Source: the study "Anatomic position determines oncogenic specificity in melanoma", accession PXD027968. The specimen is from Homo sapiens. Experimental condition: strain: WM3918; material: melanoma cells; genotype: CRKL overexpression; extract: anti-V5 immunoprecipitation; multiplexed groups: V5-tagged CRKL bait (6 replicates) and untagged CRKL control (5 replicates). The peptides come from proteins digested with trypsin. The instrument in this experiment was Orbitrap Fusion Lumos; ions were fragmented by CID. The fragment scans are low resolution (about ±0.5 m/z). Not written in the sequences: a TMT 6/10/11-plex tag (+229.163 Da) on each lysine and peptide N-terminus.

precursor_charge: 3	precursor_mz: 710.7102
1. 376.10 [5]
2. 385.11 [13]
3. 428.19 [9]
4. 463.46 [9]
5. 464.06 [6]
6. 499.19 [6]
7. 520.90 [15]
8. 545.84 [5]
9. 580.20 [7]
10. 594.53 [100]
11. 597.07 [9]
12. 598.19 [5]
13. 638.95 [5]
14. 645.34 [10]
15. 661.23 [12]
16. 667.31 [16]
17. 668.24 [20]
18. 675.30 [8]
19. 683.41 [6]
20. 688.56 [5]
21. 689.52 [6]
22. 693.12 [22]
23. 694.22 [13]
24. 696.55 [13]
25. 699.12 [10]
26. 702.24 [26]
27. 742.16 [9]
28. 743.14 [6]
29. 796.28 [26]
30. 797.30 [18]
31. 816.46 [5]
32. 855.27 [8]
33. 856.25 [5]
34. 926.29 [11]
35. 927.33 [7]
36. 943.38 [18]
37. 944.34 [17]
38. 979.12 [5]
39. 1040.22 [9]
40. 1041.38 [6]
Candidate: ATEND[-18.0106]IANFFSPLNPIR
Match confidence: 0.70
Runners-up: ATE[-18.0106]NDIANFFSPLNPIR (0.10); AT[-18.0106]ENDIANFFSPLNPIR (0.05)
Protein: Heterogeneous nuclear ribonucleoprotein H3 (HNRNPH3, P31942) | Protein's organism: Homo sapiens | Measured neutral mass: 2129.109 Da
Ion assignments under the best match: 385.11 y3, 428.19 b6(2+), 499.19 y4, 520.90 b8(2+), 545.84 y9(2+), 594.53 b9(2+), 668.24 b10(2+), 702.24 b11-H2O(2+), 742.16 b5, 796.28 y7, 816.46 b13(2+), 855.27 b6, 856.25 b6 isotope, 926.29 b7, 927.33 b7 isotope, 943.38 y8, 1040.22 b8, 1041.38 b8 isotope